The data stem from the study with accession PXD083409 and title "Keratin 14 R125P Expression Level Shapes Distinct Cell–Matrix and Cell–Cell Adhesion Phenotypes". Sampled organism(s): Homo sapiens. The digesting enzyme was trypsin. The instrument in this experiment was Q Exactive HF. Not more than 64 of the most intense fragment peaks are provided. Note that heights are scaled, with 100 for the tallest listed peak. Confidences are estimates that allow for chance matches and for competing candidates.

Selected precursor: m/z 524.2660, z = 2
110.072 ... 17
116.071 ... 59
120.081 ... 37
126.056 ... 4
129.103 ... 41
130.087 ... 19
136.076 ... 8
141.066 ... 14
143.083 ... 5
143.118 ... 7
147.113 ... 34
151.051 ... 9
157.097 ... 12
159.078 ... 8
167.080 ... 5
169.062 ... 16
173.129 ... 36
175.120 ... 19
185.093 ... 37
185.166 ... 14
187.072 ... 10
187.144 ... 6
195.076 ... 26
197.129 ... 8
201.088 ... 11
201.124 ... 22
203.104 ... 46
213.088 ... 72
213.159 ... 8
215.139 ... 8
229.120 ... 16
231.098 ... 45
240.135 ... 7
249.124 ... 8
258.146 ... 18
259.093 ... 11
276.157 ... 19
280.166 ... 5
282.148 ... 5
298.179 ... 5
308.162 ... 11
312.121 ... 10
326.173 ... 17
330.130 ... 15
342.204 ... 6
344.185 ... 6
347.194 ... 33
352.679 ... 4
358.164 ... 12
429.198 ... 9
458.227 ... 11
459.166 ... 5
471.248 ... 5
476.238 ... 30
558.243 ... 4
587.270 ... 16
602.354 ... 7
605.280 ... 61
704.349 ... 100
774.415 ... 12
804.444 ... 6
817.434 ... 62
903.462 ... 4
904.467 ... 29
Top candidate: [+42.0106]-TSLVEEAEK
Posterior probability: 0.85
Other candidates: other [0.15]
Modifications: acetylation on the N-terminus
Elemental formula: C44H74N10O19
Theoretical neutral mass: 1046.5132 Da
Share of listed intensity explained: 73%
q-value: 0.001
Neutral mass: 1046.517 Da
Stretches of unproven order: none
Annotation: y1 147.11 | y2 276.16 | y3 347.19 | y4 476.24 | y5 605.28 | y6 704.35 | y6²⁺ 352.68 | y7 817.43 | y8 904.47 | b2 231.10 | b3 344.19 | y1-H2O 129.10 | y1-NH3 130.09 | y2-H2O 258.15 | y4-H2O 458.23 | y5-H2O 587.27 | b2-H2O 213.09 | b3-H2O 326.17 | a1 116.07 | a2 203.10 | internal SL-CO 173.13 | internal LV-CO 185.17 | internal EA 201.09 | internal SL 201.12 | internal LV 213.16 | internal VE 229.12 | internal EE 259.09 | internal EEA-H2O 312.12 | internal EEA 330.13 | internal LVE 342.20 | internal VEE 358.16 | internal VEEA 429.20 | internal LVEE 471.25